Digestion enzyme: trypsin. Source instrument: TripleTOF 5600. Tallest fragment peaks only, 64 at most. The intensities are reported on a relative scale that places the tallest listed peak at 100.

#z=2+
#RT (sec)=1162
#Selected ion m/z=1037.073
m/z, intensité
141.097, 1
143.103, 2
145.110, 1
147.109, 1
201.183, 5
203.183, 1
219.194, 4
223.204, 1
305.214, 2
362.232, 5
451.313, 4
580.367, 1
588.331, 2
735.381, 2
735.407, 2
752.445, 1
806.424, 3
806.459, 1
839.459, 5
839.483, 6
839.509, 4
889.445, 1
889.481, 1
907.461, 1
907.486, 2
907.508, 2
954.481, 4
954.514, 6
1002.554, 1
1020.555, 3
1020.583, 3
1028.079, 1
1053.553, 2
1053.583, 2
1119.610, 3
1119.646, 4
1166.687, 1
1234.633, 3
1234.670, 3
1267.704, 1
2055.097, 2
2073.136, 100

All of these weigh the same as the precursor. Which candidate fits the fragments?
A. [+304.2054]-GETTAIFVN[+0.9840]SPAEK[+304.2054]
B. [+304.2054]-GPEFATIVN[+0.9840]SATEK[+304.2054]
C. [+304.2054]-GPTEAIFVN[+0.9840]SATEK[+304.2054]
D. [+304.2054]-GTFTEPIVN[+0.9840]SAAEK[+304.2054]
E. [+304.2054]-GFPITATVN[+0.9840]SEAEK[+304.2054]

Answer: B
Ion matches (b and y): 3 for A, 15 for B, 10 for C, 3 for D and 3 for E.

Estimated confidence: 99%
Assignments: 451.31 is y1 +K[+304.2054], 580.37 is y2 +E, 752.45 is y4 +AT, 839.48 is y5 +S, 954.51 is y6 +N[+0.9840], 1053.58 is y7 +V, 1267.70 is y9 +TI, 362.23 is b1 +[+304.2054]-G, 588.33 is b3 +PE, 735.41 is b4 +F, 806.42 is b5 +A, 907.49 is b6 +T, 1020.56 is b7 +I, 1119.65 is b8 +V, 1234.67 is b9 +N[+0.9840], 889.48 is b6-H2O, 1002.55 is b7-H2O, 1028.08 is p-H2O++, 2073.14 is p, 305.21 is cleaved tag